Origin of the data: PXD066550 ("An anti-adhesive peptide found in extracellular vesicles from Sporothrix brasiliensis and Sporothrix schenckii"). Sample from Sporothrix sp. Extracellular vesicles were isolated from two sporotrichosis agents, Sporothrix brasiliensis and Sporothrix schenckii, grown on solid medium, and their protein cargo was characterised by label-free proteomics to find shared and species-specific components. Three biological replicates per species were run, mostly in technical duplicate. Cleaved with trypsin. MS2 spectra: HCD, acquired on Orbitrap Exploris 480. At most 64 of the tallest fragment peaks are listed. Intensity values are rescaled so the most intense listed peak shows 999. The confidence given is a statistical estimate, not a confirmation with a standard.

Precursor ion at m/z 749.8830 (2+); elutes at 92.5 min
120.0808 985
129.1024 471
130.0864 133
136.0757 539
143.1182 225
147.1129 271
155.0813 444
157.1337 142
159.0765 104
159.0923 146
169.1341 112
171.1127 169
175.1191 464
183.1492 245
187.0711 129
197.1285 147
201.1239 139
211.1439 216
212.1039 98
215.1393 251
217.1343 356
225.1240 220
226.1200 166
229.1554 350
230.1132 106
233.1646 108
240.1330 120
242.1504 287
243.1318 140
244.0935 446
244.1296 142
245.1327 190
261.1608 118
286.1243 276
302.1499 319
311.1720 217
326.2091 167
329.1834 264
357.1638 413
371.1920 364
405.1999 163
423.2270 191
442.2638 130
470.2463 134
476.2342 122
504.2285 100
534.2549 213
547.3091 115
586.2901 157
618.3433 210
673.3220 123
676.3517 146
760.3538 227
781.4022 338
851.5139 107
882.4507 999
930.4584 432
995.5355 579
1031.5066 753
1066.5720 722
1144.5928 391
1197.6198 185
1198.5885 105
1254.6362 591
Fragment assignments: {"y1+ +R": 175.1191, "y4+ +LMQ": 547.3091, "y5+ +A": 618.3433, "y6+ +Y": 781.4022, "y7+ +T": 882.4507, "y8+ +I": 995.5355, "y9+ +A": 1066.5720, "y10+ +M": 1197.6198, "y11+ +G": 1254.6362, "y12++ +P": 676.3517, "b2+ +FP": 245.1327, "b3+ +G": 302.1499, "b5+ +MA": 504.2285, "a2+": 217.1343, "a5+": 476.2342, "internal-PGM": 286.1243, "internal-PGMAI": 470.2463, "imm F": 120.0808, "imm Y": 136.0757}
Likeliest peptide: FPGMAITYALMQR
Probability: 0.99
Also possible: n/a
Explained intensity: 42%